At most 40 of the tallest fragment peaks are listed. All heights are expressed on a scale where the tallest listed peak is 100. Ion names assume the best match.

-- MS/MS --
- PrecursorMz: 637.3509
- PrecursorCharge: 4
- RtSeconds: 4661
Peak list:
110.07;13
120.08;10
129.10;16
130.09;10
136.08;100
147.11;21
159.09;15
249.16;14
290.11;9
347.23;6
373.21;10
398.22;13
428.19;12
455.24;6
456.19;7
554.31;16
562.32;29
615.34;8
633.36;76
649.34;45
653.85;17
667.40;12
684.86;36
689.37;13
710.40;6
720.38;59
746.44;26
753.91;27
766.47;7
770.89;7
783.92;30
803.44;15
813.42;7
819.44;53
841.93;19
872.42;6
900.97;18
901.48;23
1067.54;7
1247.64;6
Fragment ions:
y1 +K 147.11
y3 +TV 347.23
y5 +SQ 562.32
y6 +A 633.36
y7 +I 746.44
b3 +FLH 398.22
b4 +G 455.24
b5 +V 554.31
b6 +I 667.40
b7 +V 766.47
b16^2 783.92
b17^2 +A 819.44
b18^2 +Y 900.97
y1-H2O 129.10
y1-NH3 130.09
y15-NH3^2 753.91
immonium H 110.07
immonium F 120.08
immonium Y 136.08
b18^2+i 901.48
Peptide: FLHGVIVAADSRATAGAYIASQTVK
Match confidence: 0.99
Next best: none found
Chemical formula: C114H184N32O34 | Theoretical neutral mass: 2545.3653 Da | Mass error: +3.6 ppm | Matched intensity: 62% | Protein match: Proteasome subunit beta type-5 (Psmb5, O55234) | Location: 67-91 | Precursor neutral mass: 2545.374 Da | Residues the ladder does not order: F1-H3, A8-G16, S21-Q22, T23-V24

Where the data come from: Organism of origin: Mus musculus. Sample conditions: strain: C57BL/10J; extract: SDS lysate, MED FASP LysC and trypsin digest. Proteolytic enzyme: trypsin. The mass spectrometer used was Q Exactive HF, with HCD as the fragmentation method.